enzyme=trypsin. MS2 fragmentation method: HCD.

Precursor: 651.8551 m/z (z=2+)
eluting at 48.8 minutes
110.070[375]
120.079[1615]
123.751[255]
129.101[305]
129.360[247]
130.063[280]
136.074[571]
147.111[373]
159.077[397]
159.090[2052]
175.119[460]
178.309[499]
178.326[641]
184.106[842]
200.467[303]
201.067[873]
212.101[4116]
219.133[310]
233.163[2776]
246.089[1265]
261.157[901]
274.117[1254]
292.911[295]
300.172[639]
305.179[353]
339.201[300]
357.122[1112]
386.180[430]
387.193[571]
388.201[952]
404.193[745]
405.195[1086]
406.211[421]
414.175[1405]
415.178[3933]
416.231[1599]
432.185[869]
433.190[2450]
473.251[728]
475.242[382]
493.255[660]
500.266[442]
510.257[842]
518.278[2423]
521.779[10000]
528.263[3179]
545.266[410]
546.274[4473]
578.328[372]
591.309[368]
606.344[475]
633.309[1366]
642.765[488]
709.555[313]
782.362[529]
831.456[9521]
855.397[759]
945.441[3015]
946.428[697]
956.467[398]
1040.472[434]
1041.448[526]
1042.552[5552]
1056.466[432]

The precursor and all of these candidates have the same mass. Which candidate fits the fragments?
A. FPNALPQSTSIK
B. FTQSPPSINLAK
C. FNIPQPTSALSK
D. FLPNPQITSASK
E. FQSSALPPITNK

D fits best.

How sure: 99%
Assigned peaks:
  521.779 y10^2
  831.456 y8
  1042.552 y10
  212.101 internal PN
  233.163 a2
  120.079 imm. F
  416.231 y8^2
  261.157 b2
  184.106 internal PN-CO
  473.251 y9^2
  493.255 y5
  606.344 y6
  159.077 internal SA
  147.111 y1
  578.328 y11^2
  305.179 y3
  129.101 y1-H2O
  339.201 internal PQI